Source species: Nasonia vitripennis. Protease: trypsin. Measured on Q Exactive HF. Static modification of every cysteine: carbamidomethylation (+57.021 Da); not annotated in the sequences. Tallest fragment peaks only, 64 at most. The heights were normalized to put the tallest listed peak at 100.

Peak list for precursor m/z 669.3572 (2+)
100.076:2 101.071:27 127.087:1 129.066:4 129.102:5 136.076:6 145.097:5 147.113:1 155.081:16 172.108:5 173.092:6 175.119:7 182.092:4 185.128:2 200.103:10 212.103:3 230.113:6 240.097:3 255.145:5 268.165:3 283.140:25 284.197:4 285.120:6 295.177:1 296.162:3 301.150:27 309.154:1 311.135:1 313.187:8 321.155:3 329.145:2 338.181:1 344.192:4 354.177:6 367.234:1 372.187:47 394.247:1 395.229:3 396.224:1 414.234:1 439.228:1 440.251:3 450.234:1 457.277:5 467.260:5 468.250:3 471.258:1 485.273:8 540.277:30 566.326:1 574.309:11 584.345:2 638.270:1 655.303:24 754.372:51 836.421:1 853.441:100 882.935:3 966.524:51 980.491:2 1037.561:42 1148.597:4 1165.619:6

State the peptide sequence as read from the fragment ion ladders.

Precursor m/z 669.3572 at 2+ works out to 1336.700 Da neutral mass.

y ions: C-terminus first, starting mass water plus a proton (19.018):
y1 175.119: +156.101 = R
y2 338.181: +163.062 = Y
y3 439.228: +101.047 = T
y4 540.277: +101.049 = T
y5 655.303: +115.026 = D
y6 754.372: +99.069 = V
y7 853.441: +99.069 = V
y8 966.524: +113.083 = L/I
y9 1037.561: +71.037 = A
y10 1165.619: +128.058 = Q
From the final y ion to the whole peptide (MH+): 172.09 = a mass that would fit A + T

From a start of one proton (1.007), the b ions read from the N-terminal end:
b2 173.092: +172.085 = a mass that would fit A + T
b3 301.150: +128.058 = Q
b4 372.187: +71.037 = A
b5 485.273: +113.086 = L/I
b6 584.345: +99.072 = V

Sequence with mass gaps: <gap 172.085>QALVVDTTYR. Read L as L or I.

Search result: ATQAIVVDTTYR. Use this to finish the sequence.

Gap 172.085 -> AT (172.085)
Calculated mass 1336.699 Da; observed 1336.700 Da.

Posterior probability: 99%
Interpreted peaks: y(7) = 853.44 | y(6) = 754.37 | y(8) = 966.52 | b(4) = 372.19 | y(9) = 1037.56 | y(4) = 540.28 | Q immonium = 101.07 | b(3) = 301.15 | b(3)-H2O = 283.14 | y(5) = 655.30 | b(2)-H2O = 155.08 | y(10)-H2O 2+ = 574.31 | internal QA = 200.10 | b(5) = 485.27 | internal QAI = 313.19 | y(1) = 175.12 | y(10) = 1165.62 | Y immonium = 136.08 | b(4)-H2O = 354.18 | b(2) = 173.09 | internal TQ = 230.11 | a(2) = 145.10 | internal QA-CO = 172.11 | b(5)-H2O = 467.26 | a(5) = 457.28 | a(4) = 344.19 | internal AIV = 284.20 | y(10)-NH3 = 1148.60 | internal TQ-H2O = 212.10 | y(2)-NH3 = 321.16 | internal AI = 185.13 | b(6) = 584.35 | y(2) = 338.18 | y(7)-NH3 = 836.42 | internal TQAI = 414.23 | b(6)-H2O = 566.33 | y(3) = 439.23